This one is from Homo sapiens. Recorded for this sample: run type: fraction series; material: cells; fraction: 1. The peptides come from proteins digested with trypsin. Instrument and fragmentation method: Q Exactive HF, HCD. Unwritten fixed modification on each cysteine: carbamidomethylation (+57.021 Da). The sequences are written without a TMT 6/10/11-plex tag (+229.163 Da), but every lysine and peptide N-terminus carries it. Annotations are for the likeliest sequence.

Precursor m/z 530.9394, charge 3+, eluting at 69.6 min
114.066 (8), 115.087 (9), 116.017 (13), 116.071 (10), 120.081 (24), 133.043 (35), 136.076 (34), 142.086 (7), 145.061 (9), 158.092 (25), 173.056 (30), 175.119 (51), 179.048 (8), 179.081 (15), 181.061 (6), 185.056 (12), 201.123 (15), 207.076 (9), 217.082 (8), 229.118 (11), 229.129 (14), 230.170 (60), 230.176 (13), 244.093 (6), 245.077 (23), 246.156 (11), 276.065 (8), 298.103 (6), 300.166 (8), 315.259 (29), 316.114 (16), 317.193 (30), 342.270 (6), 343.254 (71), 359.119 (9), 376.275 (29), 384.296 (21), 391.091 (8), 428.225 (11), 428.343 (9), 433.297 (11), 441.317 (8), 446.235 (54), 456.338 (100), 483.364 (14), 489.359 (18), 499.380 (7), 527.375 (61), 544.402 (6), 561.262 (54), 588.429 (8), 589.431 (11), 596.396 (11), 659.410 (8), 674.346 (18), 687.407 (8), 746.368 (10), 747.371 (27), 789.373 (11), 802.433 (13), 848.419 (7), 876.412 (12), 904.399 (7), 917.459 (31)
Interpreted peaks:
y1 +R: 175.119
y2 +A: 246.156
y3 +A: 317.193
y4 +E: 446.235
y5 +D: 561.262
y6 +L: 674.346
y7 +D: 789.373
y8 +D: 904.399
b1 +I: 343.254
b2 +L: 456.338
b3 +A: 527.375
b4 +C: 687.407
b5 +D: 802.433
b6 +D: 917.459
y1-NH3: 158.092
y2-NH3: 229.129
y3-NH3: 300.166
y4-H2O: 428.225
a1: 315.259
a2: 428.343
a3: 499.380
a4: 659.410
internal DL-CO: 201.123
internal DE-CO: 217.082
internal DL: 229.118
internal DE: 245.077
internal CD: 276.065
internal DEA-H2O: 298.103
internal DEA: 316.114
internal CDD: 391.091
immonium C(cam): 133.043
tag ion: 230.170
Candidates, best first:
- ILACDDLDEAAR (prob. 0.99)
Mods: only the fixed ones | Molecular formula: C63[13C]4H112N17[15N]O24S | Calculated monoisotopic mass: 1589.7922 Da | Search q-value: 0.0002 | Protein: Succinate--CoA ligase [ADP-forming] subunit beta, mitochondrial (SUCLA2, Q9P2R7) | Position in protein: 427-438 | Order not fixed by the main ion series: none